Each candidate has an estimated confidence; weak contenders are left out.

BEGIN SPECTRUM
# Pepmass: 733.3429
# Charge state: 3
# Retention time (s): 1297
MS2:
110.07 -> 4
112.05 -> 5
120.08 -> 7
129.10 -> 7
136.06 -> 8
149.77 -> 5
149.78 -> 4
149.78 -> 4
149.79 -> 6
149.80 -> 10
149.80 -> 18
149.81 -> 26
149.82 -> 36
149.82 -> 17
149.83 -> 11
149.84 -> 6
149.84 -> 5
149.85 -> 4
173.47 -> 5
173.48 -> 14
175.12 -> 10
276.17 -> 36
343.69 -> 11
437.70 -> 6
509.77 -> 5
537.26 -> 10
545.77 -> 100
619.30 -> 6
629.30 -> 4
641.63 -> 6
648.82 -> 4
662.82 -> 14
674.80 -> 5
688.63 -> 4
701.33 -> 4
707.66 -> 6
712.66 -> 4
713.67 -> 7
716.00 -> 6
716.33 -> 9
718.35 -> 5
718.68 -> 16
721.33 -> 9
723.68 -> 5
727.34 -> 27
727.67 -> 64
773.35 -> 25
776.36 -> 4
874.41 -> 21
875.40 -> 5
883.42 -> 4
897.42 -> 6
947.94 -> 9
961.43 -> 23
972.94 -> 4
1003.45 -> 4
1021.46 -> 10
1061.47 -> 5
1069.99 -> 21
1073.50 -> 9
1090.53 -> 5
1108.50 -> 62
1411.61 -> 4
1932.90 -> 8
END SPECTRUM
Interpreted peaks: 175.12 (y1), 276.17 (y2), 629.30 (y5), 716.33 (y6), 773.35 (y7), 874.41 (y8), 437.70 (y8(2+)), 961.43 (y9), 1108.50 (y10), 1411.61 (y13), 972.94 (y17(2+)), 1021.46 (y18(2+)), 343.69 (b5(2+)), 1090.53 (b9), 545.77 (b9(2+)), 619.30 (b10(2+)), 662.82 (b11(2+)), 897.42 (b16(2+)), 1073.50 (b9-NH3), 537.26 (b9-NH3(2+)), 776.36 (b14-H2O(2+)), 1003.45 (b18-H2O(2+)), 727.34 (prec-H2O(3+)), 727.67 (prec-NH3(3+)), 110.07 (Imm-H), 120.08 (Imm-F)
What it could be:
  RPRFETTSDFSTGSSHETR | 99%
Mods: none; Precursor error: -3.6 ppm; Explained intensity: 60%; Bond coverage: 13 of 18; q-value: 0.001; Taxon: Alicyclobacillus acidoterrestris; Neutral mass: 2197.007 Da; Residues the ladder does not order: R3-E5, T7-D9, S15-H16

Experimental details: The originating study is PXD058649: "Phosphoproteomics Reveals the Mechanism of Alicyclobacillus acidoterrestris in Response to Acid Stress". The sample comes from Alicyclobacillus acidoterrestris. The study asks how the juice-spoilage bacterium Alicyclobacillus acidoterrestris responds to acid stress at the level of protein phosphorylation. Log-phase cells were moved into medium at pH 2.0, 2.5, 3.0 or 4.0 (control) for 20 or 60 minutes and analysed by quantitative phosphoproteomics. Protease for the digest: trypsin. Fragmentation: HCD; instrument: Q Exactive HF.